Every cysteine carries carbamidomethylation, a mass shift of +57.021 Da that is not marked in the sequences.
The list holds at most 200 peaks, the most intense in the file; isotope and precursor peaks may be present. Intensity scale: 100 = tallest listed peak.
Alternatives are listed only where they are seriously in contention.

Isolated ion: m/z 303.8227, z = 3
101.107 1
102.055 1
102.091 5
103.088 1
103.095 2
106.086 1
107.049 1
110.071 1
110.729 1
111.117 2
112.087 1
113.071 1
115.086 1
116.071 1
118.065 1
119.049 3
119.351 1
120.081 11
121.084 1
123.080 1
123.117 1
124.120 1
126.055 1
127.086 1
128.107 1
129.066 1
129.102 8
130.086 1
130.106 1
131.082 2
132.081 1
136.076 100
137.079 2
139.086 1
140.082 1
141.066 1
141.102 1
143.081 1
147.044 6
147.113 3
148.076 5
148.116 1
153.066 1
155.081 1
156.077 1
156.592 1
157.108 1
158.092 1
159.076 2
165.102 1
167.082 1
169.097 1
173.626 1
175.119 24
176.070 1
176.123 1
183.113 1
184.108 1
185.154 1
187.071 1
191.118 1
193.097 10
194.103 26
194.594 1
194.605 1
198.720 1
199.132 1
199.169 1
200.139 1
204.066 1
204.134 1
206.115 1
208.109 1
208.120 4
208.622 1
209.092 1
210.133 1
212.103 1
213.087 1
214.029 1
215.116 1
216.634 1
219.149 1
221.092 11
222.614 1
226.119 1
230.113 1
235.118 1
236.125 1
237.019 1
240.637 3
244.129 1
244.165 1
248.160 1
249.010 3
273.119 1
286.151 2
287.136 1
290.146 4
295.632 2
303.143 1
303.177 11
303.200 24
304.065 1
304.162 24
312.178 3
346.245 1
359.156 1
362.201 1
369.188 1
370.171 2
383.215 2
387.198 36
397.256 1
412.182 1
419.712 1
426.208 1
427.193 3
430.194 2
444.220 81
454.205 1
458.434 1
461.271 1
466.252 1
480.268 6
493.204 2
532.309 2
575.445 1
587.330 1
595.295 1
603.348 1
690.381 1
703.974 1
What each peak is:
y1 +R: 175.119
y2 +H: 312.178
y2^2+: 156.592
y3 +A: 383.215
y4 +P: 480.268
y4^2+: 240.637
y5 +D: 595.295
y6^2+ +K: 362.201
y7^2+ +D: 419.712
b2 +AD: 187.071
b4 +KD: 430.194
y1-H2O: 157.108
y1-NH3: 158.092
b4-H2O: 412.182
a2: 159.076
immonium K: 101.107
immonium H: 110.071
immonium R-NH3: 112.087
y1 iso1: 176.123
Shortlist:
  ADKDPAHR (fairly confident, 85%)
  something else (doubtful, 15%)
Chemical formula: C37H60N14O13
Calculated monoisotopic mass: 908.4464 Da
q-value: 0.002
Precursor neutral mass: 908.446 Da
Specificity: one end was not made by the enzyme
Residues the ladder does not order: none

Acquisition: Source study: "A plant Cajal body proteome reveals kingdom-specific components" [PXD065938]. The sample was prepared from Nicotiana benthamiana. Experimental condition: material: leaf nuclear fractions and isolated Cajal bodies; extract: fluorescence-activated sorted nuclei and particles, crosslink reversed; method: label-free, Orbitrap Exploris 480, top20 HCD; pooled peak list. Protease: trypsin. Multiply charged fragments may be listed at their singly charged m/z, since the data were charge-deconvoluted.